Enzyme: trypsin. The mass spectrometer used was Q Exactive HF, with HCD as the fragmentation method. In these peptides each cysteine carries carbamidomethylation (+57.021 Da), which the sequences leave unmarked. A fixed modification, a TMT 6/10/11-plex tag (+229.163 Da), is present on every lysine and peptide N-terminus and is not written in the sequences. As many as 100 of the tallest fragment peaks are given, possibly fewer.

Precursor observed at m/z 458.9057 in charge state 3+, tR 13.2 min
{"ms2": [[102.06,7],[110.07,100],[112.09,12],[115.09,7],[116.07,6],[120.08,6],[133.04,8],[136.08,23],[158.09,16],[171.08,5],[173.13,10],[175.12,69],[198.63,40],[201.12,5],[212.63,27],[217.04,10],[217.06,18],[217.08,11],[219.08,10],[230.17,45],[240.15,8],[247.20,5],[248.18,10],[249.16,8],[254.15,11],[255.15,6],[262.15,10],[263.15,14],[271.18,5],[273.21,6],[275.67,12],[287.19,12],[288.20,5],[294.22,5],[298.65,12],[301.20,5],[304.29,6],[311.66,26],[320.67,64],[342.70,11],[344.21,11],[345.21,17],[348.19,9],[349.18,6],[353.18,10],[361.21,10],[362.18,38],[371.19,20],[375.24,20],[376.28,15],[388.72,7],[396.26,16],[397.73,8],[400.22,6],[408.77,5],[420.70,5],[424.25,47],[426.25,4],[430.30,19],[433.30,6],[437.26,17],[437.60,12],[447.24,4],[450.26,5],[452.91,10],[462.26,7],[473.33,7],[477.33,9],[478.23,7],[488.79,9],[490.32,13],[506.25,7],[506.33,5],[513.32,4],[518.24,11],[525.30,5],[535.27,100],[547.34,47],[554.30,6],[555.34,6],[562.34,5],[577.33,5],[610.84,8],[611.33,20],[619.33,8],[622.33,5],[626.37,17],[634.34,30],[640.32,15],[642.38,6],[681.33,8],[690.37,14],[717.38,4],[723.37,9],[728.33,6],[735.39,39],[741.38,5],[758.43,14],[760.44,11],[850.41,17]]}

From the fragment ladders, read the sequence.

Converting the precursor at m/z 458.9057 (3+) to neutral mass gives 1373.695 Da.

y-ion ladder, read starting at the C-terminus, from H2O plus a proton (19.018):
y1 175.12: +156.10 = R
y2 288.20: +113.08 = L/I
y3 375.24: +87.04 = S
y4 535.27: +160.03 = C(+57.02)
y5 634.34: +99.07 = V
y6 735.39: +101.05 = T
y7 850.41: +115.02 = D
Between the last y ion and the whole peptide (MH+): 524.29 = a stretch of undetermined residues

b series read N-terminus first; origin at a proton (1.007):
b1 287.19: +286.18 = G with the terminal +229.16
b2 424.25: +137.06 = H
b3 525.30: +101.05 = T
b4 640.32: +115.02 = D
b5 741.38: +101.06 = T

The match is the peptide GHTDTVCSLR. Its calculated mass is 1373.692 Da. Note that the steps do not separate L from I.

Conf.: 99%
Peak identities: 110.07 is Imm-H; 112.09 is Imm-R-NH3; 133.04 is Imm-C(cam); 158.09 is y1-NH3; 173.13 is internal TV-CO; 175.12 is y1; 201.12 is internal TV; 212.63 is b2²⁺; 217.08 is internal TD; 230.17 is tag ion; 254.15 is b3-H2O²⁺; 263.15 is b3²⁺; 271.18 is y2-NH3; 287.19 is b1; 288.20 is y2; 311.66 is b4-H2O²⁺; 320.67 is b4²⁺; 362.18 is b5-H2O²⁺; 371.19 is b5²⁺; 375.24 is y3; 396.26 is a2; 424.25 is b2; 452.91 is precursor-H2O³⁺; 518.24 is y4-NH3; 525.30 is b3; 535.27 is y4; 634.34 is y5; 640.32 is b4; 717.38 is y6-H2O; 723.37 is b5-H2O; 735.39 is y6; 741.38 is b5; 850.41 is y7
Likely co-fragmented peptide: EM(ox)LAHGGGK (3+), giving 376.28 is y1; 433.30 is y2; 490.32 is y3; 506.25 is b2; 547.34 is y4; 619.33 is b3; 690.37 is b4